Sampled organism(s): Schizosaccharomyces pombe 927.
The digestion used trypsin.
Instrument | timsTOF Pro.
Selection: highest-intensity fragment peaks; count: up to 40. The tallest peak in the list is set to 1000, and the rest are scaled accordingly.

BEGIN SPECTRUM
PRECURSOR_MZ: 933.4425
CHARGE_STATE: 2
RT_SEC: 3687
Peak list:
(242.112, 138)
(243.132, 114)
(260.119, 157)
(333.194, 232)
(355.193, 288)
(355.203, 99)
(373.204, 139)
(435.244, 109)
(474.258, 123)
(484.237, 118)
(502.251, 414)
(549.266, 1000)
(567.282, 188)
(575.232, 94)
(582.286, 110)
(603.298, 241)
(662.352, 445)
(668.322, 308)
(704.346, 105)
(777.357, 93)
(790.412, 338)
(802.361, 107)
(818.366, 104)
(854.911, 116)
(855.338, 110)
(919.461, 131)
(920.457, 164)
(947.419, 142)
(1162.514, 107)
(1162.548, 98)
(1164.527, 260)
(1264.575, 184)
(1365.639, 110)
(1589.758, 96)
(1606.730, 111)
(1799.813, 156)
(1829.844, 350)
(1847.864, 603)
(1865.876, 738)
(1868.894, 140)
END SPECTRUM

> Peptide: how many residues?
16 amino acid residues.

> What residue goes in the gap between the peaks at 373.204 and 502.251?
The interval measures 129.047 and matches glutamate (E), residue mass 129.043.

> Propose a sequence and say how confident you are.
ASTLETTDQEQIDTWK
Est. probability: 99%

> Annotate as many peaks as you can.
- 333.194: y2
- 549.266: y4
- 662.352: y5
- 790.412: y6
- 919.461: y7
- 1162.548: y9
- 1606.730: y13
- 260.119: b3
- 373.204: b4
- 502.251: b5
- 603.298: b6
- 704.346: b7
- 947.419: b9
- 1589.758: y13-NH3
- 242.112: b3-H2O
- 355.193: b4-H2O
- 484.237: b5-H2O
- 474.258: a5
- 1865.876: parent
- 243.132: internal LE

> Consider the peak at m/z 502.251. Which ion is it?
m/z 502.251, ion b5, the first 5 residues (ASTLE), charge 1+.

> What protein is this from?
Deadenylation-dependent mRNA-decapping factor pdc2 (pdc2, O42958), residues 477 to 492.

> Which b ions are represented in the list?
b3, b4, b5, b6, b7 and b9.